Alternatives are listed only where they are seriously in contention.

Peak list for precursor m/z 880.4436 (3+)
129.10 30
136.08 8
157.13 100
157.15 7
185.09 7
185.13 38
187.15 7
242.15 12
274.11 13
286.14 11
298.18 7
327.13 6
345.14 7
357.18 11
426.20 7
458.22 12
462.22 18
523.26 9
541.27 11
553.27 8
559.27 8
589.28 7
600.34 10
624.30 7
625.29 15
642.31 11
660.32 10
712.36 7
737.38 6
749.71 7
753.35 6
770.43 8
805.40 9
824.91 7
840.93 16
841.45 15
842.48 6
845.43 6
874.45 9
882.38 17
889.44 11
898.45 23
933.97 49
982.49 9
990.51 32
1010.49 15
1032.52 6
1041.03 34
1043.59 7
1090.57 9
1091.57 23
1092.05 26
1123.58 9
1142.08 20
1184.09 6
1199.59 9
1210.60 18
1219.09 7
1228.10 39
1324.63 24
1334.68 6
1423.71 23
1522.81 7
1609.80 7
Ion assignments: 462.22 y4, 625.29 y5 +Y, 753.35 y6 +Q, 882.38 y7 +E, 1010.49 y8 +K, 1123.58 y9 +L, 1210.60 y10 +S, 1324.63 y11 +N, 1423.71 y12 +V, 712.36 y12(2+), 1609.80 y14 +SV, 805.40 y14(2+), 840.93 y15(2+) +A, 898.45 y16(2+) +D, 933.97 y17(2+) +A, 990.51 y18(2+) +L, 1041.03 y19(2+) +T, 1142.08 y21(2+) +TT, 1199.59 y22(2+) +D, 1228.10 y23(2+) +G, 185.13 b2 +AL, 242.15 b3 +G, 357.18 b4 +D, 458.22 b5 +T, 559.27 b6 +T, 660.32 b7 +T, 553.27 y9-H2O(2+), 889.44 y16-H2O(2+), 1032.52 y19-NH3(2+), 1219.09 y23-H2O(2+), 541.27 b6-H2O, 642.31 b7-H2O, 157.13 a2, 274.11 internal-GDT, 286.14 internal-LGD, 345.14 internal-ADAS, 136.08 imm(Y)
First choice: ALGDTTTLADASVVNSLKEQYKDEA (prob. 0.99)
Modifications: none
Formula: C112H183N29O44
Theoretical neutral mass: 2638.2974 Da
Bond coverage: 19 of 24
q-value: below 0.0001
Protein match: Acetyl-coenzyme A synthetase (acsA, A0A8S0W2W4)
Location: 623-647
Taxon: Acididesulfobacillus acetoxydans
Measured neutral mass: 2638.309 Da
Order not fixed by the main ion series: A1-L2, S12-V13, K22-A25

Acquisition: The biological material was derived from Acididesulfobacillus acetoxydans. Conditions of this sample: strain: DSM 29876; material: cells; medium: anoxic basal medium with glycerol and yeast extract; time: mid-exponential phase; treatment: sulfate as electron acceptor (20 mM sulfate). The peptides result from digestion with trypsin. Setup: Orbitrap Exploris 480, HCD.